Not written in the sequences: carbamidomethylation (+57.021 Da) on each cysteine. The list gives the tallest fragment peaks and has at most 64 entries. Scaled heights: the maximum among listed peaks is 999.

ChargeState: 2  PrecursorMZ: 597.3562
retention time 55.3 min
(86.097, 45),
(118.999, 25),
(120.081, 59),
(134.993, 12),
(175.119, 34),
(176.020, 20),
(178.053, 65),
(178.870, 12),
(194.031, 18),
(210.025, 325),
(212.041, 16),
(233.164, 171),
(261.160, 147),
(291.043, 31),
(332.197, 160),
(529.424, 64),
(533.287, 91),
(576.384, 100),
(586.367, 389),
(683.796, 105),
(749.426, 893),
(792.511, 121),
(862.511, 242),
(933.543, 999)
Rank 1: LFALYGQLIR, probability 99%
Mods: none; Chemical formula: C58H92N14O13; Calculated mass: 1192.6968 Da; Cleavages seen: 5 of 9; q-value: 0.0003; Species: Clavibacter nebraskensis; Stretches of unproven order: L1-F2, G6-I9
Annotated peaks: 175.119: y1; 586.367: y5; 749.426: y6; 862.511: y7; 933.543: y8; 261.160: b2; 332.197: b3; 233.164: a2; 86.097: immonium L/I; 120.081: immonium F

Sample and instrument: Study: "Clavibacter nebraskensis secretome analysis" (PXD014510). Taxonomy: Clavibacter nebraskensis NCPPB 2581. Secretomes of a highly aggressive and a weakly aggressive Clavibacter nebraskensis strain were compared after growth in host (corn) and non-host (tomato) xylem sap. The design crosses two strains with two xylem sap media, with biological replicates, analysed by bottom-up proteomics. Conditions of this sample: material: bacterial secretome; strain: DOAB232 (weakly aggressive); medium: tomato xylem sap (non-host). The digestion used trypsin. Measurements were performed with Q Exactive as the instrument.